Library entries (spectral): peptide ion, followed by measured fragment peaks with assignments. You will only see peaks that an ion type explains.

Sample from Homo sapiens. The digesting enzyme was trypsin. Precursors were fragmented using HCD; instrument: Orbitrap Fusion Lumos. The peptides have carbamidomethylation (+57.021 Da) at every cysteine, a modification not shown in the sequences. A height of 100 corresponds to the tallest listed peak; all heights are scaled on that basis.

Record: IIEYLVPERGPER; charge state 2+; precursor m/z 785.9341
(175.119, 100) (y1)
(823.405, 91) (y7-NH3)
(608.328, 71) (y10 2+)
(840.431, 43) (y7)
(1396.743, 41) (b12)
(199.180, 37) (a2)
(519.281, 35) (b4)
(136.075, 32) (immonium Y)
(922.473, 31) (y8-NH3)
(1327.662, 27) (y11-NH3)
(227.175, 27) (b2)
(458.237, 25) (y4)
(356.218, 22) (b3)
(1035.558, 20) (y9-NH3)
(673.348, 18) (y11 2+ isotope)
(672.848, 18) (y11 2+)
(614.333, 17) (y5)
(406.197, 17) (int IEY)
(1198.617, 16) (y10-NH3)
(776.928, 15) (p-H2O 2+)
(632.365, 14) (b5)
(939.498, 14) (y8)
How sure: very high